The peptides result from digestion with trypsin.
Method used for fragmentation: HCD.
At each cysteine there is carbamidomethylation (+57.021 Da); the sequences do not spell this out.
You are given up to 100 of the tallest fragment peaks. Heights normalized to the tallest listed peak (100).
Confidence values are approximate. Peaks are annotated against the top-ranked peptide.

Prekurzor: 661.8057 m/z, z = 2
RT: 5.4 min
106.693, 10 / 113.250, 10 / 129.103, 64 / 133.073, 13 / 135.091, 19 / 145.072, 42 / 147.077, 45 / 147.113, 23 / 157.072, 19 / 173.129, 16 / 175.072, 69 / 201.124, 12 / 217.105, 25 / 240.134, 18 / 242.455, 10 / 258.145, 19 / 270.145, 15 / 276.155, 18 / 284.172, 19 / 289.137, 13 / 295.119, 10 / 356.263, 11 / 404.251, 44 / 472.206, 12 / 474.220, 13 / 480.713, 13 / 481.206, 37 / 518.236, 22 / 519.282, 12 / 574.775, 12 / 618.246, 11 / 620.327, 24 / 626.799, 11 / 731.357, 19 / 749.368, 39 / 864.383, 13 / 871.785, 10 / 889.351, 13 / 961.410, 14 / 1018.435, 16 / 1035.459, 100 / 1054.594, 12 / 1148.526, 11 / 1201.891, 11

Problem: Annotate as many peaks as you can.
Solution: [(129.103, "y1-H2O"), (147.077, "a2"), (147.113, "y1"), (173.129, "internal SL-CO"), (175.072, "b2"), (201.124, "internal SL"), (258.145, "y2-H2O"), (270.145, "b3-H2O"), (276.155, "y2"), (404.251, "y3"), (474.220, "internal ETDK"), (480.713, "y8-H2O++"), (481.206, "y8-NH3++"), (518.236, "y9++"), (519.282, "y4"), (574.775, "y10++"), (620.327, "y5"), (731.357, "y6-H2O"), (749.368, "y6"), (961.410, "y8-NH3"), (1018.435, "y9-NH3"), (1035.459, "y9")]

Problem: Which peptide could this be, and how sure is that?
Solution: SSLGNDETDKEK
Certainty: 99%

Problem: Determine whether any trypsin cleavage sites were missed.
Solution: missed=1; after K10.

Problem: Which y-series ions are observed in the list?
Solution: y1, y2, y3, y4, y5, y6, y9 and y10.